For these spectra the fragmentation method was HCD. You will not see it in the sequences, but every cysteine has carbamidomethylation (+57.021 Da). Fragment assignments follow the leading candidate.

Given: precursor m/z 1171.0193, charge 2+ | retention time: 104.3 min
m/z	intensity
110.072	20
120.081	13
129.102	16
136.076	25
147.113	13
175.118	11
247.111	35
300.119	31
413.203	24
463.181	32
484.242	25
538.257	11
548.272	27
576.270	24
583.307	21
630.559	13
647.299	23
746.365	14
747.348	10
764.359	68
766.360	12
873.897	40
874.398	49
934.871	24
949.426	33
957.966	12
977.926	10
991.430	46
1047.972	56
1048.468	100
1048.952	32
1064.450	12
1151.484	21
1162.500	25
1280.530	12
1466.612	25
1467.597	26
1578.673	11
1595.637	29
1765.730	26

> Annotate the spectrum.
ion	m/z
y1 +K	147.113
y4 +NNY	538.257
y6 +PE	764.359
y8 +GQ	949.426
y9 +N[+0.9840]	1064.450
y10 +S	1151.484
y11 +E	1280.530
y12 +W	1466.612
y13 +E	1595.637
y15 +AV	1765.730
b4	463.181
b5 +I	576.270
b6 +A	647.299
b7 +V	746.365
y1-H2O	129.102
y7-H2O	874.398
prec-NH3 2+	1162.500
internal-PSD	300.119
internal-PSDI	413.203
internal-PSDIAV	583.307
imm. Y	136.076

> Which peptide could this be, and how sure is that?
YPSDIAVEWESN[+0.9840]GQPENNYK (prob. 98%)

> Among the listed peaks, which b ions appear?
b4, b5, b6 and b7.

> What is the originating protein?
Immunoglobulin gamma-1 heavy chain (P0DOX5), residues 375 to 394; number of other genes with the same peptide: 2.

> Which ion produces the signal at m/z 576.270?
The peak at m/z 576.270 belongs to b5, i.e. the first 5 residues (YPSDI), charge 1+.